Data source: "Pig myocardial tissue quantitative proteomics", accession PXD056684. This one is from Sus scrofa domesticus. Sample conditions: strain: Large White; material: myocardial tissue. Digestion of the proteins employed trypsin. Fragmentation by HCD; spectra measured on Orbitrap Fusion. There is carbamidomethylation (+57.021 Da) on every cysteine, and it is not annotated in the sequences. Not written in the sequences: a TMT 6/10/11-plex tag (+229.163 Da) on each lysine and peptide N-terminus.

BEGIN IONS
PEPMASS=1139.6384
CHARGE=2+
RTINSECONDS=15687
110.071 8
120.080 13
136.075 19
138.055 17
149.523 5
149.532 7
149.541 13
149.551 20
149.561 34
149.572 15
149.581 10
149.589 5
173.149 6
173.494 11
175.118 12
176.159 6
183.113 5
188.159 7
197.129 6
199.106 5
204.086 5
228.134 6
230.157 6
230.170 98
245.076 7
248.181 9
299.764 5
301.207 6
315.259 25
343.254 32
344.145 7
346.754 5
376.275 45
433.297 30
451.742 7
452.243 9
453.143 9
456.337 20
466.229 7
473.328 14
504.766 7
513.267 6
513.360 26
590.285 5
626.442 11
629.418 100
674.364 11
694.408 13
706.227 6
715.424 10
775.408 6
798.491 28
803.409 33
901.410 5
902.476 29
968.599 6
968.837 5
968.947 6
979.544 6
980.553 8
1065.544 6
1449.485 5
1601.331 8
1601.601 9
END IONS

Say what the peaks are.
immonium Y = 136.075; int. GLG = 228.134; intact tag = 230.170; a1 = 315.259; b1 = 343.254; y1 = 376.275; y2 = 433.297; b2 = 456.337; b3 = 513.360; b4 = 626.442; y4 = 629.418; b6 = 798.491; b8 = 968.599

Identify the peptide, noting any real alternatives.
ILGLGDLGCYGMGIPVGK
Estimated probability: 0.99
Probable co-eluting peptide: ASNTAEVYFDEVQVPTENVLGEVGGGFK (3+, m/z 1138.92): b5 = 674.364; y5 = 694.408; b6 = 803.409; b7 = 902.476; y8 = 979.544; b8 = 1065.544